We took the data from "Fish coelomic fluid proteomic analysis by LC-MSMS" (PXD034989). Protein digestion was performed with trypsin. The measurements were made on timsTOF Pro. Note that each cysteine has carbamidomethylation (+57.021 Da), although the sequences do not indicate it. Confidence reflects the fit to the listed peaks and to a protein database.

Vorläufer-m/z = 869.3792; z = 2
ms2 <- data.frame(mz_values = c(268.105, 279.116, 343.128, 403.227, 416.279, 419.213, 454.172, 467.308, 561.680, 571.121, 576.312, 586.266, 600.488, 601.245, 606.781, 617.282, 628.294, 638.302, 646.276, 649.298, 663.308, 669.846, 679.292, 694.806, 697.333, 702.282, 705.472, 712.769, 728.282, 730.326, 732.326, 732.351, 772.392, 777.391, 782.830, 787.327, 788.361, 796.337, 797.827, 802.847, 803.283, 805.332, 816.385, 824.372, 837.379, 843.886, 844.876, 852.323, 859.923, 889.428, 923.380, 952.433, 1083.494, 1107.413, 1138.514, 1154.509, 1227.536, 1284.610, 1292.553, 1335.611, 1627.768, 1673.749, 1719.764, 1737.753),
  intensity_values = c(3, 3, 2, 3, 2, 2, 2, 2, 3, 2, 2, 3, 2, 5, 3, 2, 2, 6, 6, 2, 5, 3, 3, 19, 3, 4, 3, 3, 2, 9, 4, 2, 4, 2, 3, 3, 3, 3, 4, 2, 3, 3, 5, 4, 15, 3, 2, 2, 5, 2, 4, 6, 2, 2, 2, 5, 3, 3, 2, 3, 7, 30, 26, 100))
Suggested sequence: MFAPHSDHITFM(ox)CK
Probability: 99%
Other candidates: none found
Mods: oxidation on M12
Elemental formula: C76H112N20O21S3
Calculated monoisotopic mass: 1736.7473 Da
Bond coverage: 10 of 13
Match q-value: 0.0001
Observed mass: 1736.744 Da
Assigned peaks: precursor (1737.753), y11^2 (694.806), precursor-CH4SO^2 (837.379), y12^2 (730.326), y7 (952.433), y10^2 (646.276), y9 (1154.509), y4 (601.245), y5 (702.282), b8 (923.380), b13^2 (796.337), b2 (279.116), b13-H2O^2 (787.327), y3 (454.172)